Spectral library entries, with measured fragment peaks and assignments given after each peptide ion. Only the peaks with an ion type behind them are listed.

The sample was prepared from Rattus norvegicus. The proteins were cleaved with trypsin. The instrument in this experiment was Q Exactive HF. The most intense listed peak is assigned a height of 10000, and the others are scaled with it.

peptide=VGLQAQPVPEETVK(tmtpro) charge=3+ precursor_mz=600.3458
157.0972|277 (b(2))
270.1812|331 (b(3))
305.2147|1763 (cleaved tag)
325.1873|404 (internal QPV)
328.1634|419 (internal QAQ)
356.1455|1578 (internal PEE)
370.2088|729 (internal GLQA)
381.2103|249 (b(4)-NH3)
398.2398|645 (b(4))
451.3202|10000 (y(1))
457.1930|639 (internal PEET)
469.2773|790 (b(5))
550.3889|2520 (y(2))
580.3103|866 (b(6)-NH3)
597.3357|3157 (b(6))
651.4362|2211 (y(3))
694.3894|691 (b(7))
762.4675|684 (y(4)-H2O)
793.4594|1088 (b(8))
891.5106|347 (y(5)-H2O)
909.5223|739 (y(5))
988.5645|1390 (y(6)-H2O)
1006.5750|2443 (y(6))
Confidence: confident

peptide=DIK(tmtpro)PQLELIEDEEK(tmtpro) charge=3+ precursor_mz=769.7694
198.1237|638 (internal PQ-CO)
199.1805|430 (internal LI-CO)
201.1234|773 (a(2))
215.1390|454 (internal LE-CO)
217.0819|126 (internal ED-CO)
225.1234|168 (internal LE-H2O)
226.1186|4275 (internal PQ)
227.1754|220 (internal LI)
229.1182|168 (b(2))
243.1338|1023 (internal LE)
245.0769|220 (internal ED)
305.2144|2074 (cleaved tag)
339.2027|1960 (internal PQL)
356.2168|426 (internal LEL)
358.1606|340 (internal IED)
371.1924|181 (internal QLE)
434.2932|156 (y(1)-NH3)
451.3199|3728 (y(1))
468.2453|2661 (internal PQLE)
471.2453|196 (internal LIED)
518.3983|128 (internal IK(tmtpro)-CO)
530.3624|739 (internal K(tmtpro)P)
546.3930|976 (internal IK(tmtpro))
555.8267|172 (b(7)-H2O++)
562.3521|447 (y(2)-H2O)
580.3625|2551 (y(2))
581.3289|1123 (internal PQLEL)
633.4258|917 (a(3))
643.4104|196 (b(3)-H2O)
658.4208|537 (internal K(tmtpro)PQ)
661.4206|10000 (b(3))
691.3943|830 (y(3)-H2O)
694.4144|274 (internal PQLELI)
709.4053|2454 (y(3))
771.5044|638 (internal IK(tmtpro)PQ)
824.4319|4011 (y(4))
858.5349|234 (a(5))
886.5314|1388 (b(5))
935.4637|1414 (y(5)-H2O)
953.4745|5332 (y(5))
971.6186|296 (a(6))
999.6161|1434 (b(6))
1048.5483|207 (y(6)-H2O)
1066.5594|2451 (y(6))
1100.6633|280 (a(7))
1111.6345|406 (b(7)-NH3)
1128.6580|3792 (b(7))
1161.6318|155 (y(7)-H2O)
1179.6432|1074 (y(7))
1213.7489|274 (a(8))
1224.7179|355 (b(8)-NH3)
1241.7430|2347 (b(8))
1290.6757|209 (y(8)-H2O)
1308.6860|643 (y(8))
1354.8286|308 (b(9))
1421.7719|270 (y(9))
Confidence: confident

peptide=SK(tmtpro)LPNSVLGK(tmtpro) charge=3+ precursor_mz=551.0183
159.1128|405 (internal SV-CO)
184.1080|668 (internal PN-CO)
187.1076|224 (internal SV)
202.0822|378 (internal NS)
211.1439|179 (internal LP)
212.1029|3359 (internal PN)
281.1251|2546 (internal PNS-H2O)
299.1357|3005 (internal PNS)
305.2144|1512 (cleaved tag)
325.1866|157 (internal LPN)
398.2035|566 (internal PNSV)
412.2186|251 (internal LPNS)
451.3198|2380 (y(1))
457.2742|273 (b(6)-H2O++)
492.3466|300 (a(2))
502.3317|796 (b(2)-H2O)
508.3412|10000 (y(2))
520.3412|6279 (b(2))
546.3931|696 (internal K(tmtpro)L)
603.4185|177 (y(3)-H2O)
605.4304|1370 (a(3))
615.4146|371 (b(3)-H2O)
621.4254|9614 (y(3))
633.4254|7822 (b(3))
720.4951|1215 (y(4))
807.5259|1165 (y(5))
844.5214|301 (b(5))
903.5590|468 (y(6)-H2O)
913.5392|186 (b(6)-H2O)
921.5682|583 (y(6))
931.5549|531 (b(6))
1013.5985|147 (b(7)-NH3)
1018.6200|243 (y(7))
1030.6217|306 (b(7))
Confidence: confident